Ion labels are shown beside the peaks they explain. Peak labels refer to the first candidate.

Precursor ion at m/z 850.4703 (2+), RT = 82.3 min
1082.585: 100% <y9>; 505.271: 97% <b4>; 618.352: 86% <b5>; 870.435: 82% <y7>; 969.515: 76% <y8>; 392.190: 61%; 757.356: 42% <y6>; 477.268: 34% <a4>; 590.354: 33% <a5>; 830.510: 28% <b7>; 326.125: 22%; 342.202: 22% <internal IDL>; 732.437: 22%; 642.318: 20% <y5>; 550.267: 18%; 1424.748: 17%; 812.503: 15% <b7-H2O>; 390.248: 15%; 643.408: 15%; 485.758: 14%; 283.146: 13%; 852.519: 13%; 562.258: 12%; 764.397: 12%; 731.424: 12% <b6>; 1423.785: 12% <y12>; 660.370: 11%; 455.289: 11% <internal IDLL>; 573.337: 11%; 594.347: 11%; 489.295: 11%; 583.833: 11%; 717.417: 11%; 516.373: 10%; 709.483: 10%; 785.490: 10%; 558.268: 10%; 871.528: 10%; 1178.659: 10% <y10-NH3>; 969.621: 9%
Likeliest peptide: YIDLLLVLDNAFYK
Confidence: 0.99
Mods: none | Formula: C83H126N16O22 | Monoisotopic mass: 1698.9233 Da | Error: +1.6 ppm | Backbone bonds with an ion: 7 of 13 | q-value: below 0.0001 | Source protein: ADAM like decysin 1 (ADAMDEC1, A0AAA9SJC3) | Protein positions: 993-1006

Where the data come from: Sampled organism(s): Bos taurus. The digesting enzyme was trypsin. Data were collected on timsTOF Pro.